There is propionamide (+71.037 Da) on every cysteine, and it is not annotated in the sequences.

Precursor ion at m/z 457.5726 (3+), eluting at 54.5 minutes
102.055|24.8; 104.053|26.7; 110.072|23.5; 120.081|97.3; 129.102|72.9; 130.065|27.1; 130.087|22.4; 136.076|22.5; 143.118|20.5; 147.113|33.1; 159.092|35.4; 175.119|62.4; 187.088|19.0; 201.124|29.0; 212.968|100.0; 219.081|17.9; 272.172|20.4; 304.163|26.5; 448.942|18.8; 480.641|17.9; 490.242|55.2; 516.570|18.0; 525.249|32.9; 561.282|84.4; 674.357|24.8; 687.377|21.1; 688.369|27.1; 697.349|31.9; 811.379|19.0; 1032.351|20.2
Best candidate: KPPMGWLAWER (0.99)
Modifications: none
Formula: C65H95N17O14S
Theoretical neutral mass: 1369.6965 Da
Bond coverage: 5 of 10
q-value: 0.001
Protein: Alpha-N-acetylgalactosaminidase (NAGA, Q58DH9)
Location: 25-35
Peak annotations: 561.282: y4 | 175.119: y1 | 490.242: y3 | 159.092: immonium W | 697.349: b6 | 104.053: immonium M | 304.163: y2 | 674.357: y5 | 102.055: immonium E

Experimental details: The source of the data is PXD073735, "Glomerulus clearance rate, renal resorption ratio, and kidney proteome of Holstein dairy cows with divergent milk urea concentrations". This one is from Bos taurus. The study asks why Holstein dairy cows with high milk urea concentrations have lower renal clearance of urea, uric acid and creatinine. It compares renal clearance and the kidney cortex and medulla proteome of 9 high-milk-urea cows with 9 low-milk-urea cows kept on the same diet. The sample: strain: German Holstein; material: kidney cortex and medulla; medium: total mixed ration, 15% crude protein. The proteins underwent trypsin digestion. Instrument for these spectra: Q Exactive HF.